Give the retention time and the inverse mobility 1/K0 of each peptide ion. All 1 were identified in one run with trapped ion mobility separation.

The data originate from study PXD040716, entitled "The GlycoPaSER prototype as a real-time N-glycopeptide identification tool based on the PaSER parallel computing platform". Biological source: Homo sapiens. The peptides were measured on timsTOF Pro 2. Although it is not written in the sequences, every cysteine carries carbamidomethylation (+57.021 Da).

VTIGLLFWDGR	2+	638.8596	14.3	0.999